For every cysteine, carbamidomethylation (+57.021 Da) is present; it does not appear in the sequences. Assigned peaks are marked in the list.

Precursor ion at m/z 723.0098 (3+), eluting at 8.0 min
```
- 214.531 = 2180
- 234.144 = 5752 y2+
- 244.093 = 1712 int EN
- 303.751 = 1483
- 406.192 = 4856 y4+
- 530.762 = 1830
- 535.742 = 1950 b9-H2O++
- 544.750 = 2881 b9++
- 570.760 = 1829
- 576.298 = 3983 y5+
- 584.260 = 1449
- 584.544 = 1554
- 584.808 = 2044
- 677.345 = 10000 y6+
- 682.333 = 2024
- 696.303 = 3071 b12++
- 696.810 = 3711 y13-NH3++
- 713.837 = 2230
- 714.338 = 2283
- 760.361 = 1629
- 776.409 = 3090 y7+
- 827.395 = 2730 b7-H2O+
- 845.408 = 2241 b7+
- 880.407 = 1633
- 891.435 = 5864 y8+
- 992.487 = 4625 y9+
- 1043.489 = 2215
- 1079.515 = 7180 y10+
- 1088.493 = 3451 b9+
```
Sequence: KREENTSNESTDVTK[Acetyl]GDSK 0.99
Mods: acetylation on K15
Formula: C85H143N27O39
Mass error: +1.8 ppm
Explained intensity: 73%
Backbone bonds with an ion: 9 of 18
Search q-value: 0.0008
Observed mass: 2166.008 Da

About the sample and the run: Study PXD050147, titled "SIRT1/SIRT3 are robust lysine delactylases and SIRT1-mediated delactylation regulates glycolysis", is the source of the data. Source organism: Homo sapiens. The protein sample was treated with trypsin for digestion. MS instrument: Q Exactive HF | fragmentation: HCD.